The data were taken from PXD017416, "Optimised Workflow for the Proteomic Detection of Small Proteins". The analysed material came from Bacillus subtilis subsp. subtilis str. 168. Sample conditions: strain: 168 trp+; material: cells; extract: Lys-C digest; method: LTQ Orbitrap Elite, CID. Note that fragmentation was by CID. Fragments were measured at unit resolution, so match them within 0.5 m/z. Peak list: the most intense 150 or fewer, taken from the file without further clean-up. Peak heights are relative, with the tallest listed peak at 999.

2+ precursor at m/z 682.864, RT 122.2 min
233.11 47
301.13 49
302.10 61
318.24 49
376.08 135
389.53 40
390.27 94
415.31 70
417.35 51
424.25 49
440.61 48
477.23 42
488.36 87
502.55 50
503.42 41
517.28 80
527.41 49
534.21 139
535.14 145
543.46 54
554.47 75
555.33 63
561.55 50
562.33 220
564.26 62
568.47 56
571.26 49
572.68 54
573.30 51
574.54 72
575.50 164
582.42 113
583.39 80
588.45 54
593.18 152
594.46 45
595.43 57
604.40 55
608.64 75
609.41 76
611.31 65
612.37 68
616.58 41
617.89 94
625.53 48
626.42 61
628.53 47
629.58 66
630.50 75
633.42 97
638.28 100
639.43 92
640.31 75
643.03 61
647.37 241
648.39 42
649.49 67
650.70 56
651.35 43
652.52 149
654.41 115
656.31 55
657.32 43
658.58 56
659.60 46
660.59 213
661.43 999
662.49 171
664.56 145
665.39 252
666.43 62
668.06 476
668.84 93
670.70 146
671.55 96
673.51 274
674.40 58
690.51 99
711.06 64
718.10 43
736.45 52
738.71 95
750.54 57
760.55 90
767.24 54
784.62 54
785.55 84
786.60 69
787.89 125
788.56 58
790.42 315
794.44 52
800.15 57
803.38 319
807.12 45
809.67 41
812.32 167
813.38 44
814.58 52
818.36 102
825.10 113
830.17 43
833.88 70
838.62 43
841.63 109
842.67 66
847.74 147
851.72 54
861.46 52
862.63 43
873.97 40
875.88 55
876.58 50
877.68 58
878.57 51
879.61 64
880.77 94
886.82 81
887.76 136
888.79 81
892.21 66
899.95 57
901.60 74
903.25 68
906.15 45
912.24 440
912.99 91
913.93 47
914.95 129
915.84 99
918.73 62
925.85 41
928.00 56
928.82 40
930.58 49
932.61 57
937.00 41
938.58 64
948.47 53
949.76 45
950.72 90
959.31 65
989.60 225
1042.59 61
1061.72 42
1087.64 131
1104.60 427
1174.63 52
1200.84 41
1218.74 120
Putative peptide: LFDWIDSAVK[Carbamyl]K
Estimated confidence: probable, 85%
Other candidates: something unlisted (unlikely, 15%)
PTMs: carbamylation on K10 | Formula: C64H97N15O18 | Theoretical neutral mass: 1363.7136 Da | Matched intensity: 16% | Bonds covered: 9 of 10 | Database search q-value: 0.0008 | Order not fixed by the main ion series: L1-F2
Identified fragments: y2 at 318.24 | y3 at 417.35 | y4 at 488.36 | y5 at 575.50 | y6 at 690.51 | y7 at 803.38 | y8 at 989.60 | y9 at 1104.60 | b4 at 562.33 | b6 at 790.42 | b8 at 948.47 | b10 at 1218.74 | a5 at 647.37